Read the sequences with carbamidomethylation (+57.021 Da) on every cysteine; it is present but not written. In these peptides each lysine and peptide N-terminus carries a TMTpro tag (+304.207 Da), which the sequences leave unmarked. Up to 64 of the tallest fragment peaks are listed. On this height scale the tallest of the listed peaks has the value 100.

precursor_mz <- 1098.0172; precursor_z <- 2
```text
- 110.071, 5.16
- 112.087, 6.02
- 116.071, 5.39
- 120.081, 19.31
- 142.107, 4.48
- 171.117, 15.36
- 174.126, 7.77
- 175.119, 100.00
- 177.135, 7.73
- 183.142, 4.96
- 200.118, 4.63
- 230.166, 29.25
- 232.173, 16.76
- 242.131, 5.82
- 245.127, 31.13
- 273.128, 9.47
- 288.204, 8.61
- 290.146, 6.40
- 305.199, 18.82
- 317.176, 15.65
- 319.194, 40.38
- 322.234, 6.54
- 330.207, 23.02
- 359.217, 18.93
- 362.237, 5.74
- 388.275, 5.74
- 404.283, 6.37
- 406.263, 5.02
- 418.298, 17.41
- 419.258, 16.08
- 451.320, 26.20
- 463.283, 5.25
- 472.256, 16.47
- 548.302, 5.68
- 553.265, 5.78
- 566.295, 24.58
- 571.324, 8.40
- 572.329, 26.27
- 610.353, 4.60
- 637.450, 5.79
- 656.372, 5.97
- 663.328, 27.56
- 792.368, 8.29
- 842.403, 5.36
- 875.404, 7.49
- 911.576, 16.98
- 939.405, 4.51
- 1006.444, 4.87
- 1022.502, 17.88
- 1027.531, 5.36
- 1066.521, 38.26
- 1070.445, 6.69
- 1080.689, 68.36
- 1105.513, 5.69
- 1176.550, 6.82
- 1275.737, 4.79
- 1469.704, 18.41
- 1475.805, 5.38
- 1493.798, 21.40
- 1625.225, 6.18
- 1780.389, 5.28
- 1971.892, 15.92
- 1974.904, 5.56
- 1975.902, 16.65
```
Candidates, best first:
#1 NEDEM[+15.9949]MVAIFEYIDR (0.95)
Mods: oxidation on M5; Calculated monoisotopic mass: 2194.0247 Da; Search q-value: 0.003; Protein's organism: Homo sapiens; Measured neutral mass: 2194.020 Da; Order not fixed by the main ion series: V7-I9, F10-E11, Y12-I13
Explained peaks: 175.119 -> y1, 290.146 -> y2, 566.295 -> y4, 842.403 -> y6, 419.258 -> b1, 548.302 -> b2, 663.328 -> b3, 792.368 -> b4, 939.405 -> b5, 1070.445 -> b6, 875.404 -> b5-CH4SO, 1006.444 -> b6-CH4SO, 1105.513 -> b7-CH4SO, 1176.550 -> b8-CH4SO, 553.265 -> internal-IFEY, 112.087 -> imm(R-NH3), 120.081 -> imm(F)

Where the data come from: The sample originates from Homo sapiens. Sample conditions: strain: HepaRG. Proteins were cut into peptides with trypsin.